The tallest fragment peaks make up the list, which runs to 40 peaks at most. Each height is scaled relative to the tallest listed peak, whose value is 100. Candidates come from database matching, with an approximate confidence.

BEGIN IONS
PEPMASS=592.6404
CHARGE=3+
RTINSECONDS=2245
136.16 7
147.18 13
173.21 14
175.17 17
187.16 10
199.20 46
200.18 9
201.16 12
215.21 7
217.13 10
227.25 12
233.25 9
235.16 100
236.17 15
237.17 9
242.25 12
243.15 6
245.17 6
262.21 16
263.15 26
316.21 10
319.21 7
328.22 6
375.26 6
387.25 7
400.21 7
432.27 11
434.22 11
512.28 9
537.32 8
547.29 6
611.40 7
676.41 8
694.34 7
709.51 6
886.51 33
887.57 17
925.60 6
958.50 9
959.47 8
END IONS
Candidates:
- DFAEGELKPLATEIDK, probable, 90%
Chemical formula: C79H126N18O28; Calculated mass: 1774.8989 Da; Mass error: +0.3 ppm; From protein: Short-chain specific acyl-CoA dehydrogenase, mitochondrial (LOC411697, A0A7M7RA61); Taxon: Apis mellifera; Residues the ladder does not order: D1-F2, A3-K8, P9-L10, A11-E13
Marked peaks: 147.18 -> y1, 235.16 -> a2, 262.21 -> y2, 263.15 -> b2, 316.21 -> b3-H2O, 375.26 -> y3, 676.41 -> y6, 886.51 -> y8, 887.57 -> y8 iso1

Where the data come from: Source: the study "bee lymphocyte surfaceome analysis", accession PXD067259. Sampled organism(s): Apis mellifera. Recorded for this sample: material: hemocytes; extract: cell-surface tryptic shaving peptides. The sample was digested using trypsin. These are HCD spectra acquired on Orbitrap Exploris 240. Fragment masses are of low resolution, good to about 0.5 m/z.